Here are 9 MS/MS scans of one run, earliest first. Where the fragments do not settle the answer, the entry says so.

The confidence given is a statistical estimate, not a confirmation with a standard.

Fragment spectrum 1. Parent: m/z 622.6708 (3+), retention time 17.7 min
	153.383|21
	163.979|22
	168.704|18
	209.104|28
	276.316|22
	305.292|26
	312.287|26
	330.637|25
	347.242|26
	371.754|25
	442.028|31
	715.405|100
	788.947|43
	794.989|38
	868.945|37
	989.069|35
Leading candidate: KC[Carbamidomethyl]FPAVHKPRPSGEVR with an M+1 precursor, probability 60%
Matched peaks:
ion	m/z
y13++	715.405
y14++	788.947
y15++	868.945

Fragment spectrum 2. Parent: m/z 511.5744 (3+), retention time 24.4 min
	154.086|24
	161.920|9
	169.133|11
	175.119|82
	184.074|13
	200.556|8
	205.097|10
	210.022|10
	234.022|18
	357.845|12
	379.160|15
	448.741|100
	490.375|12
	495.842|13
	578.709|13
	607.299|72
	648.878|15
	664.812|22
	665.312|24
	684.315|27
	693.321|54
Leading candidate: FGDTTDH[Carbamidomethyl]IERER, probability 30%
Matched peaks:
ion	m/z
y1	175.119
y6++	448.741
y9++	607.299
y10++	664.812
y11++	693.321
b2	205.097
y11-H2O++	684.315
y10++ M+1	665.312

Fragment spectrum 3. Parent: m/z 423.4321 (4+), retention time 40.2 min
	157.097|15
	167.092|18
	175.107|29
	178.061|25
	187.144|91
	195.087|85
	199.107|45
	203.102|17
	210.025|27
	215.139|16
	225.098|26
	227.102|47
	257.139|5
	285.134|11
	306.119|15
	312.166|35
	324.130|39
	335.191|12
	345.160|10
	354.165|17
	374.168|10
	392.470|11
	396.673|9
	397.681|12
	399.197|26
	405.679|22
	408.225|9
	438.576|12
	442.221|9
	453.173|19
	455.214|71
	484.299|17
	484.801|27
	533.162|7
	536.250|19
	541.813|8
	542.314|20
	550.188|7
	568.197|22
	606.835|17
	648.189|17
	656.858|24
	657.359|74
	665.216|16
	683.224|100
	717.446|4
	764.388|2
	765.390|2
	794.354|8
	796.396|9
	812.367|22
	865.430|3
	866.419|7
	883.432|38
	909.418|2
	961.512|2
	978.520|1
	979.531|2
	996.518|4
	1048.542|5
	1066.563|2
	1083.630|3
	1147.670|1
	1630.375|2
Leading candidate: GHEEDDVPEFHSHGV, probability 99%
Elemental formula: C72H99N21O27 | Share of listed intensity explained: 55% | Protein's organism: Salmo salar | Peptide ends: one end was not made by the enzyme
Matched peaks:
ion	m/z
y2	175.107
y3	312.166
y4	399.197
y5	536.250
y7	812.367
y8	909.418
y8++	455.214
b2	195.087
b3	324.130
b4	453.173
b5	568.197
b6	683.224
y2-H2O	157.097
y7-H2O	794.354
y7-H2O++	397.681
b3-H2O	306.119
b5-H2O	550.188
b6-H2O	665.216
a2	167.092
int(PE-CO)	199.107
int(HS)	225.098
int(PE)	227.102
int(FH-CO)	257.139
int(FH)	285.134
int(PEF)	374.168

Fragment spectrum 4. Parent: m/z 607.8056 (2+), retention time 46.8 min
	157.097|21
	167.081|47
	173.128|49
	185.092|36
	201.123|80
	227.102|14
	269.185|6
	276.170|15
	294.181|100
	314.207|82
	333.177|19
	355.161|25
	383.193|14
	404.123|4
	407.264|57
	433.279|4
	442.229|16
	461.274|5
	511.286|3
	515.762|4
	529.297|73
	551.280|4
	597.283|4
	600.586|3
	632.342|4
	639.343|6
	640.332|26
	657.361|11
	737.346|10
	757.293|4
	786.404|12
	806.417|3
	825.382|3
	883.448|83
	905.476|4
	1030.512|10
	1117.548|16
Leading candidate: PSFPEQPVGEK, probability 99%
Elemental formula: C55H83N13O18 | Share of listed intensity explained: 50% | Protein's organism: Salmo salar | Peptide ends: one end was not made by the enzyme
Matched peaks:
ion	m/z
y3	333.177
y5	529.297
y6	657.361
y7	786.404
y8	883.448
y8++	442.229
y9	1030.512
y9++	515.762
y10	1117.548
b2	185.092
y5-H2O	511.286
y6-H2O	639.343
y6-NH3	640.332
b2-H2O	167.081
a2	157.097
int(PE)	227.102
int(PEQ)	355.161
int(PVGE)	383.193
int(PEQPV)	551.280

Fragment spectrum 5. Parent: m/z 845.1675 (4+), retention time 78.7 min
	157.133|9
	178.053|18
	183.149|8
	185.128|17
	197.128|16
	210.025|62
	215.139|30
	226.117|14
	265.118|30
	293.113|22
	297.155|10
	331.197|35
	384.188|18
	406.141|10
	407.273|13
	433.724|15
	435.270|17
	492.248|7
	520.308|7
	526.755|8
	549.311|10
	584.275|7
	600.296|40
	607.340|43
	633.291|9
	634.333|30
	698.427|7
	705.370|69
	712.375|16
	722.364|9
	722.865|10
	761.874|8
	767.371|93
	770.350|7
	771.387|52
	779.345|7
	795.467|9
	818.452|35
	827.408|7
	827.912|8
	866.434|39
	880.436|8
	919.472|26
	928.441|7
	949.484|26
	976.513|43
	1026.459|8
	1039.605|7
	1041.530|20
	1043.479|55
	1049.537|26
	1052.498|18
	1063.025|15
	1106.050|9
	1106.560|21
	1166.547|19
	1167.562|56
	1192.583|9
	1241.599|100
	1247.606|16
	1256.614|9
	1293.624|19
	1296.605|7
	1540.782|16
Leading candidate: AILHNYSEDPITVRVELMENGEVC[Carbamidomethyl]SSASKK with an M+1 precursor, probability 70%; AILHNYSEDPITVRVELMEN[Deamidated]GEVC[Carbamidomethyl]SSASKK, probability 20%
Deamidation and a 13C precursor both add about 1 Da.
Matched peaks for the first candidate:
ion	m/z
y5	520.308
y6	607.340
y7	767.371
y7++	384.188
y8	866.434
y8++	433.724
y10	1052.498
y10++	526.755
y11	1166.547
y14++	770.350
b2	185.128
b4	435.270
b5	549.311
b6	712.375
b8	928.441
b9	1043.479
b16++	919.472
b18++	1041.530
b19++	1106.050
b9-NH3	1026.459
b22-NH3++	1247.606
a2	157.133
a4	407.273
b19++ M+1	1106.560

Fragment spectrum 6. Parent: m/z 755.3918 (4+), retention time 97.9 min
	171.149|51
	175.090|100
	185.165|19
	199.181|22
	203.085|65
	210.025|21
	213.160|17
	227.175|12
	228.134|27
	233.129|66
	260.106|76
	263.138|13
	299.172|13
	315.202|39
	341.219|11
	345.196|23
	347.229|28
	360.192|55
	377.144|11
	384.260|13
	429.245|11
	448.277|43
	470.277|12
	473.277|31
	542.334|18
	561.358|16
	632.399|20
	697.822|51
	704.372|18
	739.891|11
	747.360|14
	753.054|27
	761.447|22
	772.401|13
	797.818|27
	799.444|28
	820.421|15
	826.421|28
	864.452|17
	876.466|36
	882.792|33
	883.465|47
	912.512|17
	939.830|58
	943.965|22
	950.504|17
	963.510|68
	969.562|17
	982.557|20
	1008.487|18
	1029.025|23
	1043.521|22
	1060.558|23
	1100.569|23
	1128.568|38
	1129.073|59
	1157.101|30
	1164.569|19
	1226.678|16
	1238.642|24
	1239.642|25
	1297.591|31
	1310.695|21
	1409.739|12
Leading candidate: MAGLGLYGHYVRPH[Carbamidomethyl]VGTYLDEAITSIK, probability 35%; MAGLGLYGH[Carbamidomethyl]YVRPHVGTYLDEAITSIK, probability 35%
The site of the modification is ambiguous.
Matched peaks for the first candidate:
ion	m/z
y3	347.229
y4	448.277
y5	561.358
y6	632.399
y7	761.447
y8	876.466
y12	1310.695
y13	1409.739
y20++	1157.101
y21++	1238.642
y23+++	882.792
b2	203.085
b3	260.106
b16++	883.465
a2	175.090
int(GLG)	228.134
int(AGLG)	299.172
int(GLGL)	341.219

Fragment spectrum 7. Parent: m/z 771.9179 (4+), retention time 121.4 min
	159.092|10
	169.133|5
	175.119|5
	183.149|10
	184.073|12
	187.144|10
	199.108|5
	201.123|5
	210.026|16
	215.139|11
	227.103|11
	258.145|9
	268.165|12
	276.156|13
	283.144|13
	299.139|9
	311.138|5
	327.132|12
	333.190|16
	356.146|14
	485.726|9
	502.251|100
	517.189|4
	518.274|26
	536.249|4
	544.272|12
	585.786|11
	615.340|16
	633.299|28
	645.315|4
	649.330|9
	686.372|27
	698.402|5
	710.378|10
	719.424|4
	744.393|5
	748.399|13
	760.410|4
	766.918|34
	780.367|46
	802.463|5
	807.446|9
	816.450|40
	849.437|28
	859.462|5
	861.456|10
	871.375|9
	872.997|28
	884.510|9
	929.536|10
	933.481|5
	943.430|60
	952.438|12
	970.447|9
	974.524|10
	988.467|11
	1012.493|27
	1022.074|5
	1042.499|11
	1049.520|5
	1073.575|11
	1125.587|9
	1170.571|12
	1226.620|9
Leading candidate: IKELVDSVPAHTELVLLNAVYFN[Deamidated]GQWK, probability 98%
Elemental formula: C144H222N34O41 | Share of listed intensity explained: 41% | Protein's organism: Salmo salar
Matched peaks:
ion	m/z
y2	333.190
y4	518.274
y5	633.299
y6	780.367
y7	943.430
y8	1042.499
b6	698.402
b8	884.510
b13++	710.378
b14++	766.918
b15++	816.450
b16++	872.997
b17++	929.536
b19++	1022.074
b15-H2O++	807.446
int(VPA)	268.165
int(PAHTE)	536.249
int(PAHTEL)	649.330
imm. W	159.092

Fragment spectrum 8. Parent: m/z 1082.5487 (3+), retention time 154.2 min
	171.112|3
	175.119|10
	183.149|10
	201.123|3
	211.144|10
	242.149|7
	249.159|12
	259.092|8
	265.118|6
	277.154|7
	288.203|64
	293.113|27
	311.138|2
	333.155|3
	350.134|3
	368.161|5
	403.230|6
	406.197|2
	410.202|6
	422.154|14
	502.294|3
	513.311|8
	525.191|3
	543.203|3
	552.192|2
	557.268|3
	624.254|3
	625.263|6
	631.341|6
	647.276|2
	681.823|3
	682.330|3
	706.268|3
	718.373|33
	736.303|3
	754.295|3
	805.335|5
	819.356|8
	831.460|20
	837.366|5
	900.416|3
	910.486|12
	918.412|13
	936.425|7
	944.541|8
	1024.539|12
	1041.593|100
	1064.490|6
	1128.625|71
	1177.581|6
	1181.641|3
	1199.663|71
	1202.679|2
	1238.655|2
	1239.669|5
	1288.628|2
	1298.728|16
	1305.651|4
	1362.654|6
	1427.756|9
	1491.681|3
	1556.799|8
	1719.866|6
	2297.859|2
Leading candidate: AVAAYALTLDDRDSMQSVILYDSLEKQAR with an M+3 precursor, probability 30%; AVAAYALTLDDRDSMQ[Deamidated]SVILYDSLEKQAR with an M+2 precursor, probability 10%
Deamidation and a 13C precursor both add about 1 Da.
Matched peaks for the first candidate:
ion	m/z
y1	175.119
y7	831.460
b2	171.112
b3	242.149
b25-NH3++	1362.654

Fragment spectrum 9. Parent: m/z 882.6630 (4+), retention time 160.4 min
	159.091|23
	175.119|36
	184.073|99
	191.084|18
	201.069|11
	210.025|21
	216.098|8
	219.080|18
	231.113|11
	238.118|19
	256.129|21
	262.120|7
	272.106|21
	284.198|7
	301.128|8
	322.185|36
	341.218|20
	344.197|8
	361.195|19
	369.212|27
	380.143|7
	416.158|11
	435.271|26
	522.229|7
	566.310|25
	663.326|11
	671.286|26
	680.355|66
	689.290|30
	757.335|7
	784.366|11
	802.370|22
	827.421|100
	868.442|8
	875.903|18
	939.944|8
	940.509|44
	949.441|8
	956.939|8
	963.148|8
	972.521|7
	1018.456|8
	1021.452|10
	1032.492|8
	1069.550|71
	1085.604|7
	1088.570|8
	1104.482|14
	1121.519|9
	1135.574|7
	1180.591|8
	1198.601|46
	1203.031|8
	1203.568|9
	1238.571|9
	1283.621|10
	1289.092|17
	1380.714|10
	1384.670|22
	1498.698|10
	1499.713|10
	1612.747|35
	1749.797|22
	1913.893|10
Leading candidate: MSAGSPSALFTAYTDIYHNNWEELFNMLFR with an M+2 precursor, probability 99%
Elemental formula: C161H229N39O47S2 | Share of listed intensity explained: 74% | Protein's organism: Salmo salar
Matched peaks:
ion	m/z
y1	175.119
y2	322.185
y3	435.271
y4	566.310
y5	680.355
y6	827.421
y7	940.509
y8	1069.550
y9	1198.601
y10	1384.670
y11	1498.698
y12	1612.747
y13	1749.797
y14++	956.939
y18++	1203.031
y19++	1238.571
y20++	1289.092
b2	219.080
b8	689.290
b9	802.370
b10	949.441
b12	1121.519
b18	1913.893
y5-NH3	663.326
y9-H2O	1180.591
b2-H2O	201.069
b3-H2O	272.106
b5-H2O	416.158
b8-H2O	671.286
b9-H2O	784.366
b11-H2O	1032.492
a2	191.084
a3	262.120
int(SAG)	216.098
int(PSA-H2O)	238.118
int(PSA)	256.129
int(YH)	301.128
int(PSAL)	369.212
int(YTD)	380.143
imm. W	159.091
y11 M+1	1499.713

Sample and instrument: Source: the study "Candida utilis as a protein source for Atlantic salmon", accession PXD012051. Origin (species): Salmo salar. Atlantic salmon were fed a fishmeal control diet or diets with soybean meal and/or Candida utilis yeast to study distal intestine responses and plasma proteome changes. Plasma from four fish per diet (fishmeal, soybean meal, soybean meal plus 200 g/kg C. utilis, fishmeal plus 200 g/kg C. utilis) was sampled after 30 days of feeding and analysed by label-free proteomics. Experimental condition: material: blood plasma. The peptides result from digestion with trypsin. Measured on Q Exactive.